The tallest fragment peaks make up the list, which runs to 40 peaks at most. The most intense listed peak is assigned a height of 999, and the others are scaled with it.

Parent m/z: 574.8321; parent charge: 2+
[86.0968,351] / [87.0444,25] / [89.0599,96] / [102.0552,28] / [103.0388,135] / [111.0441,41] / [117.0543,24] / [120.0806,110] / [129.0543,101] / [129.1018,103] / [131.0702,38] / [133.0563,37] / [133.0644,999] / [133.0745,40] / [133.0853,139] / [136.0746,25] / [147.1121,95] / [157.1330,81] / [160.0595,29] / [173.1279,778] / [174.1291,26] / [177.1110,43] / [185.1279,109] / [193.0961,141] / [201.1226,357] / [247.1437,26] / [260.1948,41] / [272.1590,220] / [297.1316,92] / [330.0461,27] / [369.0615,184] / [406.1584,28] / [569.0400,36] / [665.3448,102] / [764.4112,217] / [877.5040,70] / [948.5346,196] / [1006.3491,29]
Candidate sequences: {"SIAIVFEEIK": "confident"}
Mods: none
Mass error: +0.7 ppm
Bond coverage: 6 of 9
Source protein: Nucleoporin POM152 (POM152, P39685)
Organism: Saccharomyces cerevisiae
Neutral mass: 1147.650 Da
Ions assigned: 147.1121 (y1 +K), 260.1948 (y2 +I), 665.3448 (y5 +FEE), 764.4112 (y6 +V), 877.5040 (y7 +I), 948.5346 (y8 +A), 201.1226 (b2 +SI), 272.1590 (b3 +A), 129.1018 (y1-H2O), 173.1279 (a2), 157.1330 (int. IA-CO), 185.1279 (int. IA), 247.1437 (int. VF), 406.1584 (int. FEE), 86.0968 (Imm-L/I), 102.0552 (Imm-E), 120.0806 (Imm-F), 174.1291 (a2 iso1)

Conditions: Species: Saccharomyces cerevisiae. Sample conditions: strain: BY4741; material: cells; genotype: NAT3-protein A tagged; treatment: bait Nat3p (NatB); extract: IgG affinity purification of translating ribosomes (sel-TRAP). The protease here was trypsin. How were the spectra acquired? On Q Exactive, using HCD.